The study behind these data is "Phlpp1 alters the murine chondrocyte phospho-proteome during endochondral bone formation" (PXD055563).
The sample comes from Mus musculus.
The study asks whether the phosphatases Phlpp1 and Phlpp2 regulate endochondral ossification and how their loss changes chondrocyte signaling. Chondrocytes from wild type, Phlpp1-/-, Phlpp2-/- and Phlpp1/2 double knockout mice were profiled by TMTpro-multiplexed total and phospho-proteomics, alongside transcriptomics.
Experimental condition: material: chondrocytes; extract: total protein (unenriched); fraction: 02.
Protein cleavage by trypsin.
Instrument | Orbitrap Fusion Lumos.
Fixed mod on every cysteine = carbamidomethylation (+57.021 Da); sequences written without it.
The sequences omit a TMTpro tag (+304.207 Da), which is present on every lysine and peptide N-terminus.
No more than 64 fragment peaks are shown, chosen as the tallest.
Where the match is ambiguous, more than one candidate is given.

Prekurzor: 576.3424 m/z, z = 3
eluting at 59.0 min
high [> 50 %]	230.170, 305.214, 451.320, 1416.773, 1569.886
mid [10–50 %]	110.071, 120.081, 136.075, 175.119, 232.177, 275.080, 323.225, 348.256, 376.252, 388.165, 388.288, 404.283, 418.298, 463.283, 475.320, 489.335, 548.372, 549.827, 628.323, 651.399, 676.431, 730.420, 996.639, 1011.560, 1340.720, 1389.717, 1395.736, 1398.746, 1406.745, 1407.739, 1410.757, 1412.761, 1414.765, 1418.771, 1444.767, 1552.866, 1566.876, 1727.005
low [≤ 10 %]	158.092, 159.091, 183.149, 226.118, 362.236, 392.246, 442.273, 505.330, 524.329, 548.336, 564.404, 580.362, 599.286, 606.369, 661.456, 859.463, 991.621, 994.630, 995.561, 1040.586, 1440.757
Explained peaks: 175.12 is y_1; 730.42 is y_6; 859.46 is y_7; 549.83 is b_4++; 606.37 is b_5++; 158.09 is y_1-NH3; 1727.01 is p; 305.21 is tag ion
Peptide: MKETLQNVR (90%)
Modified residues: only the fixed ones
Formula: C62[13C]14H133N17[15N]4O21S
Intensity explained: 14%
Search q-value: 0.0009
Protein: Spartin (Spart, Q8R1X6)
Residues: 81-89
Residues the ladder does not order: M1-K2, Q6-V8